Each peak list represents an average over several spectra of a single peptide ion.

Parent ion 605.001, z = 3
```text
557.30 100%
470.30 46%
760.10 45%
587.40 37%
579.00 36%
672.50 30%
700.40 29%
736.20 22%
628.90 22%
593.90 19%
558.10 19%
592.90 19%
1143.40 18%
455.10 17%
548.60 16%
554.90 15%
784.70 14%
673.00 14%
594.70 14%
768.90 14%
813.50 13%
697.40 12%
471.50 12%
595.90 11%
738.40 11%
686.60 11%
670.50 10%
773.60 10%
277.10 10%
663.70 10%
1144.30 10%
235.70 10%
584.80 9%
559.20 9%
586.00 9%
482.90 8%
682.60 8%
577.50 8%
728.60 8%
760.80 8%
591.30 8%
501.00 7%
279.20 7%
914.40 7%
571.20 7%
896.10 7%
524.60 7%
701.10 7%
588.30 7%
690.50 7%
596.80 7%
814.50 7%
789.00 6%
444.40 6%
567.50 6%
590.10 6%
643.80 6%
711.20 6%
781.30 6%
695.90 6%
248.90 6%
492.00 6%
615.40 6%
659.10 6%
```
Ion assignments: {"470.30": "y4", "235.70": "y4++", "557.30": "y5", "279.20": "y5++", "670.50": "y6", "501.00": "y9++", "768.90": "y13++", "277.10": "b2", "587.40": "b4", "700.40": "b5", "813.50": "b6", "914.40": "b7", "628.90": "b10++", "672.50": "b11++", "686.60": "y12-H2O++", "760.10": "y13-H2O++", "588.30": "b4 M+1", "814.50": "b6 M+1"}
Candidate peptides:
1. YIFYILTNDLSPVVR (99%)
Mods: none
Calculated monoisotopic mass: 1811.9822 Da
Backbone bonds with an ion: 8 of 14
Taxon: Schizosaccharomyces pombe

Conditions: Material from Schizosaccharomyces pombe was analysed. Spectra were acquired by CID fragmentation. Fragments were measured at unit resolution, so match them within 0.5 m/z.